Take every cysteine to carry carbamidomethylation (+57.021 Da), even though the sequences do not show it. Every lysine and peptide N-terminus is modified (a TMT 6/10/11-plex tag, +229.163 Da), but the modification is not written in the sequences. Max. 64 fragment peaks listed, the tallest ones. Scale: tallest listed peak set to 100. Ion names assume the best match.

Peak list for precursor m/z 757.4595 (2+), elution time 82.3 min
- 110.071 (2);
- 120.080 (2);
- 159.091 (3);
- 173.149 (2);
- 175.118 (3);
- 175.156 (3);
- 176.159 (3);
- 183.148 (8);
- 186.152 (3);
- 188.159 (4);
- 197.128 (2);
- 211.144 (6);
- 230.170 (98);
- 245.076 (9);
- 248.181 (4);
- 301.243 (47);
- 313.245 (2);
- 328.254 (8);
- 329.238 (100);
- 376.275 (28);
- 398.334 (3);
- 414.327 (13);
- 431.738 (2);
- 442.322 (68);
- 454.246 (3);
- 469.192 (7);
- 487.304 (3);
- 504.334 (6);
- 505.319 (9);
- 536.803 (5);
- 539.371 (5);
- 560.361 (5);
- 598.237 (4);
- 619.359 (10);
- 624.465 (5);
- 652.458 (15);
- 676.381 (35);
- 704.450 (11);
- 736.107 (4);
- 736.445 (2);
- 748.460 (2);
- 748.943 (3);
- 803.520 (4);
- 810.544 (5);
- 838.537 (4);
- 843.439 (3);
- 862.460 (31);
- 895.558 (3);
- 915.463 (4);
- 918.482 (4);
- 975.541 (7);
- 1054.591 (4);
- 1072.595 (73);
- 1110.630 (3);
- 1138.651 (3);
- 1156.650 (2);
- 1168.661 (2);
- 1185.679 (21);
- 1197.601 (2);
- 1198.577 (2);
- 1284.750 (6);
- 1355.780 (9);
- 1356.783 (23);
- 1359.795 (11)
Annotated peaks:
ion	m/z
b1	329.24
whole tag	230.17
y7	1072.60
b2	442.32
a1	301.24
y4	676.38
y5	862.46
y1	376.28
y8	1185.68
b4	652.46
a2	414.33
y3	619.36
y2	505.32
LP-CO internal	183.15
y6	975.54
LP internal	211.14
a5	810.54
y7^2+	536.80
b3	539.37
a4	624.47
b5	838.54
y7-H2O	1054.59
b8	1138.65
b6	895.56
imm(W)	159.09
y2-H2O	487.30
PLWG internal	454.25
precursor-NH3^2+	748.94
y8-NH3	1168.66
y5^2+	431.74
precursor-H2O^2+	748.46
Putative IDs:
1. VLPLWGNEK, near certain, 99%
Modified residues: only the fixed ones | Formula: C66[13C]8H118N14[15N]2O17 | Monoisotopic mass: 1512.9070 Da | Mass error: -1.7 ppm | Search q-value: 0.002 | Peptide ends: one end was not made by the enzyme

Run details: The study's record names Homo sapiens and Mus musculus. The sample: method: TMT isobaric labelling, high pH reversed-phase fractionation, nanoLC-MS/MS DDA; fraction: fraction 7. Protease for the digest: trypsin. Ion dissociation was performed by HCD.